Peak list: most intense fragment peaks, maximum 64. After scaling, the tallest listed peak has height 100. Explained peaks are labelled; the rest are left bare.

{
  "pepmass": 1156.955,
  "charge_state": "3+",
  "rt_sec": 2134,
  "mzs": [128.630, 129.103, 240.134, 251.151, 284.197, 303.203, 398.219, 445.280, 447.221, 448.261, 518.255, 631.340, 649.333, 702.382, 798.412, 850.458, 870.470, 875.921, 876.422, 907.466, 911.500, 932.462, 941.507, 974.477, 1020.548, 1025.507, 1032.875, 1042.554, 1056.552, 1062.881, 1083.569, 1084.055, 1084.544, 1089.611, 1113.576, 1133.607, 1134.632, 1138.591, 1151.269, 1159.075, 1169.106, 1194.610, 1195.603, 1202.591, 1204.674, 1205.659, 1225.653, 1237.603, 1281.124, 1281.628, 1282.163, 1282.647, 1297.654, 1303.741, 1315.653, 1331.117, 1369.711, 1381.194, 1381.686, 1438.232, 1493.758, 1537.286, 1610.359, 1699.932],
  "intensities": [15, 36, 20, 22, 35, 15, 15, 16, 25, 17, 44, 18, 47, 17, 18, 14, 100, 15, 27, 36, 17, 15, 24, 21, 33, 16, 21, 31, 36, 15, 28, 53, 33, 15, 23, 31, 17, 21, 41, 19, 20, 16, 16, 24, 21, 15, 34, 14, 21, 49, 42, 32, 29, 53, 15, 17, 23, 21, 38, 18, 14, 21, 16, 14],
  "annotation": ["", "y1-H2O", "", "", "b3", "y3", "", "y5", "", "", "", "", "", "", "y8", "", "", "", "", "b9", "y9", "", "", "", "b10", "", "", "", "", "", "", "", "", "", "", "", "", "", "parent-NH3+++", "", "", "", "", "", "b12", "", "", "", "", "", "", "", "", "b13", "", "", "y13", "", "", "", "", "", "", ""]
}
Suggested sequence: GLILSNDGHILAVPELEAEKTDLELSHEAAVGK
Confidence: 90%
Molecular formula: C152H250N40O52 | Monoisotopic mass: 3467.8148 Da | Backbone bonds with an ion: 10 of 32 | Source protein: SUF system FeS cluster assembly SufBD core domain-containing protein (MMP1169, Q6LY24) | Organism: Methanococcus maripaludis | Precursor neutral mass: 3467.843 Da

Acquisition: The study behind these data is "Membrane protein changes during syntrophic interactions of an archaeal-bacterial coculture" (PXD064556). Species in the dataset: Nitratidesulfovibrio vulgaris str. Hildenborough and Methanococcus maripaludis S2. The sample: treatment: monoculture; material: whole cells; medium: CCMA medium, anaerobic, 37 °C; time: stationary phase. Digestion protease: trypsin. Fragmentation by HCD; spectra measured on Orbitrap Exploris 480.